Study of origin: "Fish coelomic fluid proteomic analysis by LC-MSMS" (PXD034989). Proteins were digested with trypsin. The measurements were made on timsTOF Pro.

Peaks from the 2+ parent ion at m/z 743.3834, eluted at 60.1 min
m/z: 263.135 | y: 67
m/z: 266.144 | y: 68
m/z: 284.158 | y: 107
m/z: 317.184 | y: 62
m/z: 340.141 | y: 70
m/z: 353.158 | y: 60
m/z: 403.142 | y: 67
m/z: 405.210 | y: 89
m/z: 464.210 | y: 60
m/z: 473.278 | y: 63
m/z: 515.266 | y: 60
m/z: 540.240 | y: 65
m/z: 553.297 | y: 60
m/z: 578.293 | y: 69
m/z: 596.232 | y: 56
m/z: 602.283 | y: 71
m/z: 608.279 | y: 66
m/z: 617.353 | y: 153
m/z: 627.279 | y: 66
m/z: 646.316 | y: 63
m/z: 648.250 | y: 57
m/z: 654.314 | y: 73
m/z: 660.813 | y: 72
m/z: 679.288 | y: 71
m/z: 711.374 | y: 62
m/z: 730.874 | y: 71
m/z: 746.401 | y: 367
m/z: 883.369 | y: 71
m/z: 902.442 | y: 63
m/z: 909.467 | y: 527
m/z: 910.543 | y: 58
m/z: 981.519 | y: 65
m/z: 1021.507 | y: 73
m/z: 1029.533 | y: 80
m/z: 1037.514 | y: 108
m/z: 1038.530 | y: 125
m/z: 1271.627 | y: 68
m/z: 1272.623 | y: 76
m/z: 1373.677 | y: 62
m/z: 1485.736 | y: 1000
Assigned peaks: 284.158: b3-H2O | 405.210: y3 | 464.210: int(TSFQ) | 617.353: y5 | 746.401: y6 | 909.467: y7 | 1037.514: y8 | 1271.627: y10 | 1272.623: y10 isotope
Top hit: ITSFQYELVTER
Probability correct: 0.99
Theoretical neutral mass: 1484.7511 Da
Error: +0.8 ppm
Matched intensity: 34%
Bonds covered: 6 of 11
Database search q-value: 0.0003
Precursor neutral mass: 1484.752 Da
Order not shown by the fragments: I1-T2, S3-F4, L8-V9, T10-R12